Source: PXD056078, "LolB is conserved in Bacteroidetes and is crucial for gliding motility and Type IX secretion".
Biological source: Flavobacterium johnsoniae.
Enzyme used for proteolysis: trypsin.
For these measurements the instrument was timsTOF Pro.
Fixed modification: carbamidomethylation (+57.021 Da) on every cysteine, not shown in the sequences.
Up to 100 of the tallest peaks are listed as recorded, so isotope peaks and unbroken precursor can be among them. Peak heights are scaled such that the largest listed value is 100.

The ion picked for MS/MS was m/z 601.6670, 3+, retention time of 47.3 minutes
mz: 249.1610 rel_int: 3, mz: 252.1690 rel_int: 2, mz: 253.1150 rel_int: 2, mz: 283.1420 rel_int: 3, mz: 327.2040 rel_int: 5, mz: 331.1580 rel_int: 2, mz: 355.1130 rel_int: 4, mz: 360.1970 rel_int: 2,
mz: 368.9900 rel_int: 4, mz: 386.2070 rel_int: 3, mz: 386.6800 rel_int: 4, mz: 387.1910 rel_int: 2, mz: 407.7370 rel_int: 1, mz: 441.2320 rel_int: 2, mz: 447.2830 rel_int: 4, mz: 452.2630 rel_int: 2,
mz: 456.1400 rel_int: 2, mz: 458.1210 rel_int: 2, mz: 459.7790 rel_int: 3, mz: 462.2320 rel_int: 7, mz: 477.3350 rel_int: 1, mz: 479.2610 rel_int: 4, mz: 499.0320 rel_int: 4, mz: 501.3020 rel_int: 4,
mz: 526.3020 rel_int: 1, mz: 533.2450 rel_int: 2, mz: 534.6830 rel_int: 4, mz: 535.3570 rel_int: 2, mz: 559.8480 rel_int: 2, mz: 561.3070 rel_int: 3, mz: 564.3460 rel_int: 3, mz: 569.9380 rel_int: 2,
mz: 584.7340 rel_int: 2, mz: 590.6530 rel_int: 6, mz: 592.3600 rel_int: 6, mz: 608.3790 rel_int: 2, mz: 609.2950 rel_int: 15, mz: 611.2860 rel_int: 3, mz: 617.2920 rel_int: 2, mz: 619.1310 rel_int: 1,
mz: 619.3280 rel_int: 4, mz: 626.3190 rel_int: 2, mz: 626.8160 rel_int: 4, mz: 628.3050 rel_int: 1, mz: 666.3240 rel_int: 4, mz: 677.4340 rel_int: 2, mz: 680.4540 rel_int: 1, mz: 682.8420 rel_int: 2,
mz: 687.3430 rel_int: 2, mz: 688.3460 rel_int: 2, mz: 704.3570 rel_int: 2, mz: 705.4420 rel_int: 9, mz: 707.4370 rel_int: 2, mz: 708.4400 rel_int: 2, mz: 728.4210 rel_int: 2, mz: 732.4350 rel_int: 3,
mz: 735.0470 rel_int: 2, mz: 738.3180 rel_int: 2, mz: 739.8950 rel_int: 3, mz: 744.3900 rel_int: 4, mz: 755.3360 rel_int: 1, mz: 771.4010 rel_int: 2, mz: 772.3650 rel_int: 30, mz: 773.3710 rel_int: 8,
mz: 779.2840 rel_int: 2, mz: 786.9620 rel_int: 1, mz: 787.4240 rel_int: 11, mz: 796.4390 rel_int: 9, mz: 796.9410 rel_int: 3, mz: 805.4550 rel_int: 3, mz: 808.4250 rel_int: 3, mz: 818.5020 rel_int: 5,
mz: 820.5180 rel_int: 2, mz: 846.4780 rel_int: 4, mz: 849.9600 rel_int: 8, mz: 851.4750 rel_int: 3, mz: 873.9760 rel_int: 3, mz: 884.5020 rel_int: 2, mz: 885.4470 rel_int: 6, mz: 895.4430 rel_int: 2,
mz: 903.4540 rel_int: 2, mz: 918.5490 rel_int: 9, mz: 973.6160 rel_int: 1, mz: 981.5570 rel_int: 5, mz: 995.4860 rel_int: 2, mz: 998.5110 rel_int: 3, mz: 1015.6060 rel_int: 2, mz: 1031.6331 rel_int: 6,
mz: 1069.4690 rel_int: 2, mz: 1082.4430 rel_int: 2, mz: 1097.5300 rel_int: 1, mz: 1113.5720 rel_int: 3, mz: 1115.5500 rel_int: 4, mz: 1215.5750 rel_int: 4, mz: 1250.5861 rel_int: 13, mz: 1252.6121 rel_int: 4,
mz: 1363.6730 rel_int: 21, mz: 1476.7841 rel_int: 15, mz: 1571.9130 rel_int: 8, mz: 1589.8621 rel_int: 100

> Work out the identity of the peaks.
327.20 [b3], 331.16 [y3-17], 386.68 [y6^2+], 459.78 [b8^2+], 462.23 [y4], 479.26 [internal-IIHD], 535.36 [b5-18], 609.30 [y5], 617.29 [y10-17^2+], 755.34 [y6-17], 772.37 [y6], 773.37 [y6 13C], 805.46 [b7], 885.45 [y7], 918.55 [b8], 998.51 [y8], 1031.63 [b9], 1113.57 [y9], 1476.78 [y12], 1589.86 [y13]

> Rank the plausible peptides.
{"NVLIIHDLIYFNNSK": "high, 99%"}

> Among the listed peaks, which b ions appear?
b3, b7, b8 and b9.